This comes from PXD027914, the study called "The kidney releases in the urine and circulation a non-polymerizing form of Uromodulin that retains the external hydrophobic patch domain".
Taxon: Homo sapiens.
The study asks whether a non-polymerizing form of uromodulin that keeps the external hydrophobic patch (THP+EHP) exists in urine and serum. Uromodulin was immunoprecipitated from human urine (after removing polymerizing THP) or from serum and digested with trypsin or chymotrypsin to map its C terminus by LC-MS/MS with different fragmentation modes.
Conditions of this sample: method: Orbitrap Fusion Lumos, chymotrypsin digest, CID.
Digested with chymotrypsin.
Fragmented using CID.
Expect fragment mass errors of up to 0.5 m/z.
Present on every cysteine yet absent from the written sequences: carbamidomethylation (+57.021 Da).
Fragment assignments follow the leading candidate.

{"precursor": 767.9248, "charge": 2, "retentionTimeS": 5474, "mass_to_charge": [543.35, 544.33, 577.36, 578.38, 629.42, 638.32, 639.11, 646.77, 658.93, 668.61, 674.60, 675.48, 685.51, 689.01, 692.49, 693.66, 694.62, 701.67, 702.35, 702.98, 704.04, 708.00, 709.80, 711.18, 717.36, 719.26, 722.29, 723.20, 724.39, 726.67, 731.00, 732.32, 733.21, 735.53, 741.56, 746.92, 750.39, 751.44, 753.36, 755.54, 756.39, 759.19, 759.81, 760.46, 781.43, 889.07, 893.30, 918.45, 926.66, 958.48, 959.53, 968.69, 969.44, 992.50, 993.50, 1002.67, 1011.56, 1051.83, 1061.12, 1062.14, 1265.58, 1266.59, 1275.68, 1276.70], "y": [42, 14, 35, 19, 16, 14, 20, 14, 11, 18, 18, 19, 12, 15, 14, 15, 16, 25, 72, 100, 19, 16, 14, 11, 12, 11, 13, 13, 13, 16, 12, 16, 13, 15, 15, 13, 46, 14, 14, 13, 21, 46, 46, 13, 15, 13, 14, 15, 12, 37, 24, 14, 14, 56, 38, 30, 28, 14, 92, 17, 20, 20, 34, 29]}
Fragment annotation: y5 = 543.35, y9 = 958.48, y12 = 1265.58, b5 = 577.36, b9 = 992.50, b12 = 1275.68, b13++ = 702.35, p-H2O++ = 759.19, y5 iso1 = 544.33, y9 iso1 = 959.53, b9 iso1 = 993.50, y12 iso1 = 1266.59, b12 iso1 = 1276.70
First choice: RLPPLPCSAPSVQL (confidence 0.99)
Formula: C68H115N19O19S
Mass error: +0.9 ppm
Explained intensity: 32%
Cleavages seen: 5 of 13
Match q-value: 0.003
Taxon: Homo sapiens
Precursor neutral mass: 1533.835 Da